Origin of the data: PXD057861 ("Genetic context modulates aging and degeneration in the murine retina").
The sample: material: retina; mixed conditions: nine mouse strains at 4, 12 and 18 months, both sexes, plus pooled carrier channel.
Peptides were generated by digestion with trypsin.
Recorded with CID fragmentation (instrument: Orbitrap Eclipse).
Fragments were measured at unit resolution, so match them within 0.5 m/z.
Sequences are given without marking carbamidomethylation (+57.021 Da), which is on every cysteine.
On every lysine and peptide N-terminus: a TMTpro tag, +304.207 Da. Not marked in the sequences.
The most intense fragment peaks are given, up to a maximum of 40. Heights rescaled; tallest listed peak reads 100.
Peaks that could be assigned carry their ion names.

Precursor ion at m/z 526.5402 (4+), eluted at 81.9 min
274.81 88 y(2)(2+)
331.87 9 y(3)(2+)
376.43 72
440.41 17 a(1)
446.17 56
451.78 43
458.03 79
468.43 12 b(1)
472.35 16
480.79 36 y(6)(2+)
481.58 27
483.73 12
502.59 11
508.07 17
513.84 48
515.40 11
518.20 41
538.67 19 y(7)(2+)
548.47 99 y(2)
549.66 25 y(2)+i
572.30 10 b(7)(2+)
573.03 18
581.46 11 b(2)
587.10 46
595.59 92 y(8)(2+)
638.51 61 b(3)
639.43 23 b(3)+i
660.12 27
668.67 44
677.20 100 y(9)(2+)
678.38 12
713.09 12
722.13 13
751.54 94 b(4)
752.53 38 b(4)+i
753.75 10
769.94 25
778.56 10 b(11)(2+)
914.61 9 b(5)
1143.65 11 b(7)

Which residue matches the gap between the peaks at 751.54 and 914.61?
Taking the difference yields 163.07, in agreement with tyrosine (Y), residue mass 163.06.

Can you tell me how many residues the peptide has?
Its length is 13 residues.

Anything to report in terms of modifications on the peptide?
No.

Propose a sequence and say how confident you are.
YLGLYNDPNSNPK [confident]